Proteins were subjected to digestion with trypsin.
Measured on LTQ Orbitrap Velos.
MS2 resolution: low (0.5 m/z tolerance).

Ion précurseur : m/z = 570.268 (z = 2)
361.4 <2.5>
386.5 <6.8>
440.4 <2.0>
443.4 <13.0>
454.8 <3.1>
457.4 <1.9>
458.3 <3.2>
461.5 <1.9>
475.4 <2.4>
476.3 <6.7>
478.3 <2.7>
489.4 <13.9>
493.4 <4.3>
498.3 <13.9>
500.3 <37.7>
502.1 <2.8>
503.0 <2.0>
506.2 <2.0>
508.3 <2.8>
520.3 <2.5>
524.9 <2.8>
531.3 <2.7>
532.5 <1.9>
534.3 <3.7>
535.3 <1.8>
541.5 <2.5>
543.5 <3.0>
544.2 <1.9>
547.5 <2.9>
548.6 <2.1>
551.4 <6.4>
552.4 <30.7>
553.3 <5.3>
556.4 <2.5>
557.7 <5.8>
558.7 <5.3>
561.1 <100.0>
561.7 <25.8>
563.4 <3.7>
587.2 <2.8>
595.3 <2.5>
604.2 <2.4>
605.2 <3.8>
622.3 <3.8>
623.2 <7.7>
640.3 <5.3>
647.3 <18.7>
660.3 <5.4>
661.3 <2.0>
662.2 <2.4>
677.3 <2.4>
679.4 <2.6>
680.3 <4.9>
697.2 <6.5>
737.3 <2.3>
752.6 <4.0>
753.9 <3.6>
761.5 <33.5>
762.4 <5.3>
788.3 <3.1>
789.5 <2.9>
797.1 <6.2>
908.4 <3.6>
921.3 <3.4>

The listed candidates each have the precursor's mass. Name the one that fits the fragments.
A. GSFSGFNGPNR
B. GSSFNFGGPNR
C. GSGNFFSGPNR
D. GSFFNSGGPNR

Result: B, GSSFNFGGPNR.

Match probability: 90%
Peaks accounted for:
443.4,y4+
476.3,b5-NH3+
489.4,y9-H2O++
493.4,b5+
498.3,y9++
500.3,y5+
561.1,precursor-H2O++
622.3,b6-H2O+
640.3,b6+
647.3,y6+
679.4,b7-H2O+
680.3,b7-NH3+
761.5,y7+
762.4,y7+ isotope